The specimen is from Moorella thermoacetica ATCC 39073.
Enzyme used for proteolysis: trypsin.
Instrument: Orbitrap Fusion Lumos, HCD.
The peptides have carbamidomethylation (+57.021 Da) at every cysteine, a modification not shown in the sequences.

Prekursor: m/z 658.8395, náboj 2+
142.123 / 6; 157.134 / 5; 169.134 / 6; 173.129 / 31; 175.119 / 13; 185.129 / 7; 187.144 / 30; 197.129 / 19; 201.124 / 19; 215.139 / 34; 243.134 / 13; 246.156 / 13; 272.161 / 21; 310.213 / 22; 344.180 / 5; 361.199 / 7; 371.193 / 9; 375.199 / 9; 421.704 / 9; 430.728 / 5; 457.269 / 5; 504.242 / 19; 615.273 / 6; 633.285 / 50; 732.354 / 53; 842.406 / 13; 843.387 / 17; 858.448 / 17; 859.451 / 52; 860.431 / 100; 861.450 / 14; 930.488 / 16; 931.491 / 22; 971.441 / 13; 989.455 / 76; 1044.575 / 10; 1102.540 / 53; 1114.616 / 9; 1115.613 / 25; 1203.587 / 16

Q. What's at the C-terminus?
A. Arginine, R.

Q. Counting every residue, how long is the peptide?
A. It contains 11 residues.

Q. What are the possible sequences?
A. LTLEQVEEEAR (prob. 0.99)

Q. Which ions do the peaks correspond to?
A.
- 175.119: y1
- 187.144: a2
- 197.129: b2-H2O
- 215.139: b2
- 243.134: int LE
- 246.156: y2
- 310.213: b3-H2O
- 344.180: int TLE
- 371.193: int LEQ
- 375.199: y3
- 421.704: y7-H2O^2
- 457.269: b4
- 504.242: y4
- 615.273: y5-H2O
- 633.285: y5
- 732.354: y6
- 842.406: y7-H2O
- 843.387: y7-NH3
- 971.441: y8-H2O
- 989.455: y8
- 1102.540: y9
- 1203.587: y10

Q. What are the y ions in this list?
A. y1, y2, y3, y4, y5, y6, y8, y9 and y10.

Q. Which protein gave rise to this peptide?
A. Tyrosine lyase ThiH (Moth_1664, Q2RHX3), residues 104 to 114 (shared; other genes: 2).